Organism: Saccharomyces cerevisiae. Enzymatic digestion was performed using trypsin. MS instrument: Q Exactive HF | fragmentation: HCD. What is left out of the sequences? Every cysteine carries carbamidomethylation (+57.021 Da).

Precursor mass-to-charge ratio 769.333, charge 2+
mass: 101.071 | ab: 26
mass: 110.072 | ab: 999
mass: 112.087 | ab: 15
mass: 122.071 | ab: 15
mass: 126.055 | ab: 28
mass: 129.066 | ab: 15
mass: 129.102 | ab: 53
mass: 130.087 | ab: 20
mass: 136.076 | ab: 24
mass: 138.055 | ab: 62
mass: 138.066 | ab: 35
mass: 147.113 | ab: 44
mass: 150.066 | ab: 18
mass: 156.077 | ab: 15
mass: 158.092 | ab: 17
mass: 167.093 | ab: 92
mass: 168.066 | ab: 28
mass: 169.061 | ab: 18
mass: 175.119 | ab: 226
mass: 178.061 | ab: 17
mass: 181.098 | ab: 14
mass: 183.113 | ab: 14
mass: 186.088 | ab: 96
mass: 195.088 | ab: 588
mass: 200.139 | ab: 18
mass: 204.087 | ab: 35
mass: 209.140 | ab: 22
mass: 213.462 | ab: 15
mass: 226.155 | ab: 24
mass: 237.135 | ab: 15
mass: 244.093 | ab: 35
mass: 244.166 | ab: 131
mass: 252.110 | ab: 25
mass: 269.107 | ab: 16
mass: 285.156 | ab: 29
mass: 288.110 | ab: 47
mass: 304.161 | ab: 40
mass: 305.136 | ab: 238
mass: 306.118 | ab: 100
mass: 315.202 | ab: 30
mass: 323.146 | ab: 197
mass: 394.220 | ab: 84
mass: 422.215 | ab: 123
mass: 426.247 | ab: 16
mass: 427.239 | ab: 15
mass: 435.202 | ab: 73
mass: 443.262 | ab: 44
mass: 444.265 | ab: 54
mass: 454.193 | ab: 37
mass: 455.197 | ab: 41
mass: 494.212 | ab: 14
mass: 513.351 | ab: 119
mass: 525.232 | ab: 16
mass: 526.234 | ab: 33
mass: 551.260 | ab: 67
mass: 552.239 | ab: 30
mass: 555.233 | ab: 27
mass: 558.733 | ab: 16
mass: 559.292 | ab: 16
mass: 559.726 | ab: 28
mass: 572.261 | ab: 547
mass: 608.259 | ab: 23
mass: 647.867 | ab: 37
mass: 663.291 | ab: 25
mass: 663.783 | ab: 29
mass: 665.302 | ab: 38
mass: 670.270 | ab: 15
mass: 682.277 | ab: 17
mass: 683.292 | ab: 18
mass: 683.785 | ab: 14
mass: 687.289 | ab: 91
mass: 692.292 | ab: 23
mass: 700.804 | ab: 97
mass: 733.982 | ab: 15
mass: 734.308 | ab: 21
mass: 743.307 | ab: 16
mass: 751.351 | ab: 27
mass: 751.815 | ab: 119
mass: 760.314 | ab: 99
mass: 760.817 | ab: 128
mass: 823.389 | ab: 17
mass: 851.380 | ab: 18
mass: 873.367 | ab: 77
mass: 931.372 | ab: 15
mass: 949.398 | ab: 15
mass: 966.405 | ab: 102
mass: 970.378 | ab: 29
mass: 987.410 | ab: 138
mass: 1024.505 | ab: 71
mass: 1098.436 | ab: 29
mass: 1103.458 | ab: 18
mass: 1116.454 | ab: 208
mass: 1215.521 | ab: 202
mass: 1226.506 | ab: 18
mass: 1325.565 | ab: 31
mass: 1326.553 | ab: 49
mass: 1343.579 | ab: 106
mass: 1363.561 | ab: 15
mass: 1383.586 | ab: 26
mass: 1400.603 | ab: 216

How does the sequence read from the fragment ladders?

For precursor m/z 769.333 and charge 2+: neutral mass 1536.651 Da.

y series from the C-terminal end, starting value H2O + H+ (19.018):
y1 175.119: +156.101 = R
y2 304.161: +129.042 = E
y3 435.202: +131.041 = M
y4 572.261: +137.059 = H
y5 687.289: +115.028 = D
y6 873.367: +186.078 = W
y7 987.410: +114.043 = N
y8 1116.454: +129.044 = E
y9 1215.521: +99.067 = V
y10 1343.579: +128.058 = Q
y11 1400.603: +57.024 = G
Step from the last y ion to MH+: 137.06 = H

b-ion ladder, read starting at the N-terminus, from a single proton (1.007):
b2 195.088: +194.081 = possibly G + H
b3 323.146: +128.058 = Q
b4 422.215: +99.069 = V
b5 551.260: +129.045 = E
b6 665.302: +114.042 = N
b7 851.380: +186.078 = W
b8 966.405: +115.025 = D
b9 1103.458: +137.053 = H
From the last b ion to the whole peptide (MH+ - H2O): 416.19 = a gap that this step does not resolve

Match = HGQVENWDHMER, mass (calc.) = 1536.653 Da.

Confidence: 99%
Identified fragments: imm(Q) = 101.071 | imm(H) = 110.072 | imm(R-NH3) = 112.087 | y1-NH3 = 158.092 | a2 = 167.093 | y1 = 175.119 | int. GQ = 186.088 | b2 = 195.088 | int. EN = 244.093 | int. HM = 269.107 | int. GQV = 285.156 | y2 = 304.161 | b3-H2O = 305.136 | b3-NH3 = 306.118 | b3 = 323.146 | a4 = 394.220 | b4 = 422.215 | y3 = 435.202 | y7 2+ = 494.212 | b5 = 551.260 | b9 2+ = 552.239 | y4-NH3 = 555.233 | y8 2+ = 558.733 | y4 = 572.261 | y9 2+ = 608.259 | y10-H2O 2+ = 663.291 | y10-NH3 2+ = 663.783 | b6 = 665.302 | b11 2+ = 682.277 | y5 = 687.289 | y11-NH3 2+ = 692.292 | y11 2+ = 700.804 | precursor-NH3 2+ = 760.817 | a7 = 823.389 | b7 = 851.380 | y6 = 873.367 | b8 = 966.405 | y7-NH3 = 970.378 | y7 = 987.410 | y8-H2O = 1098.436 | b9 = 1103.458 | y8 = 1116.454 | y9 = 1215.521 | y10-H2O = 1325.565 | y10-NH3 = 1326.553 | y10 = 1343.579 | y11-NH3 = 1383.586 | y11 = 1400.603